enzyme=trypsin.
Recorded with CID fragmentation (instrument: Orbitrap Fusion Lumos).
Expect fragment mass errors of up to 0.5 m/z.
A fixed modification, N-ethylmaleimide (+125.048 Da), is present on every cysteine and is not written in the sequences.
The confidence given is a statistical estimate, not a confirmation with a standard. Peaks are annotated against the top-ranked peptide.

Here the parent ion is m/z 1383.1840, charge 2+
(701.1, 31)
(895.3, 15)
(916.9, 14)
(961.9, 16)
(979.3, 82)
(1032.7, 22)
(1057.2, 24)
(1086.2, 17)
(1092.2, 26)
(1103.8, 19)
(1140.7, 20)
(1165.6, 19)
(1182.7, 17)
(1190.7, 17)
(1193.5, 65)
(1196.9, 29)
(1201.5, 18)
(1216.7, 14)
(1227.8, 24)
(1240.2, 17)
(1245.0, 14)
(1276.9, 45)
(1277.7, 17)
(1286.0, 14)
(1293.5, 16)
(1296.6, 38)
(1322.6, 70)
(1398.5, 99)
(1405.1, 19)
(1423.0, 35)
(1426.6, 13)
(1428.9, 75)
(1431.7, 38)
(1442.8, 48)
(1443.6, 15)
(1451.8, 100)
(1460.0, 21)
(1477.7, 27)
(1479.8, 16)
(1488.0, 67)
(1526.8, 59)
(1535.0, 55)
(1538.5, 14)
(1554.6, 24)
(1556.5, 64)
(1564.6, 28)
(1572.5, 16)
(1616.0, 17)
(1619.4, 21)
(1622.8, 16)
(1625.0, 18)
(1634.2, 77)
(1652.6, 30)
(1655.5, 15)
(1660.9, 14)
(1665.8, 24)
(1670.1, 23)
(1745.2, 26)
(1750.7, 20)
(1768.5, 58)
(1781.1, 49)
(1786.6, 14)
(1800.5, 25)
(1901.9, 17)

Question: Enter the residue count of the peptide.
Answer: It has 25 residues.

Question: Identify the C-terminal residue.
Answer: Lysine, K.

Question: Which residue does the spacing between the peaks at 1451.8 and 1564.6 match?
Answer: The separation is 112.8, consistent with leucine or isoleucine (L/I) at residue mass 113.1.

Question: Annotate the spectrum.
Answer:
y7	701.1
y9	979.3
y10	1092.2
y11	1193.5
y12	1322.6
y13	1451.8
y14	1564.6
y15	1665.8
y16	1781.1
y23++	1276.9
b11	1201.5
b14	1572.5
b16	1786.6
b17	1901.9
b12-H2O	1296.6
b14-H2O	1554.6
b15-H2O	1655.5

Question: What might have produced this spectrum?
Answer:
* VIVAMGSVCDTIEETIDYLLAAGEK (0.99)

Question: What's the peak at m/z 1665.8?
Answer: For m/z 1665.8, the assignment is y15: the last 15 residues (TIEETIDYLLAAGEK), charge 1+.

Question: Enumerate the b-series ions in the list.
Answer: b11, b14, b16 and b17.

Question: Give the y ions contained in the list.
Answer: y7, y9, y10, y11, y12, y13, y14, y15, y16 and y23.